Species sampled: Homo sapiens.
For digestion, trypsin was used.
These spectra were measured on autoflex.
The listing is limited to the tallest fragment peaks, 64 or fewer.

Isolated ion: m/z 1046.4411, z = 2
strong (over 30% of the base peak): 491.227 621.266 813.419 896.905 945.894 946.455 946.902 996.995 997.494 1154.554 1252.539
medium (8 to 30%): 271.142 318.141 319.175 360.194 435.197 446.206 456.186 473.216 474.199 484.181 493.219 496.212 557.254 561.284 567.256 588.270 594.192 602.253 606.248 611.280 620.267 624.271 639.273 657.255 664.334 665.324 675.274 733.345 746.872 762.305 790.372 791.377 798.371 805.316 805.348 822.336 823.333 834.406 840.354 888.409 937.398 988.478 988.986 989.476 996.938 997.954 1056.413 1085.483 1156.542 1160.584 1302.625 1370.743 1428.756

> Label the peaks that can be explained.
491.227 y4, 620.267 y5 +E, 733.345 y6 +L, 790.372 y7 +G, 988.478 y9 +PT, 1252.539 y11 +PS[Phospho], 945.894 y17++, 606.248 b6, 840.354 b8 +SF, 937.398 b9 +P, 473.216 y4-H2O, 474.199 y4-NH3, 602.253 y5-H2O, 1154.554 y11-H3PO4, 896.905 y17-H3PO4++, 675.274 b7-H2O, 822.336 b8-H2O, 823.333 b8-NH3, 271.142 a3, 318.141 int PGY, 639.273 int PGYSSF

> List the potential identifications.
SNPGYSSFPS[Phospho]PTGLEPSC[Carbamidomethyl]K
Assignment confidence: firm

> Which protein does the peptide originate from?
E3 ubiquitin-protein ligase rififylin (RFFL, Q8WZ73), residues 30 to 48.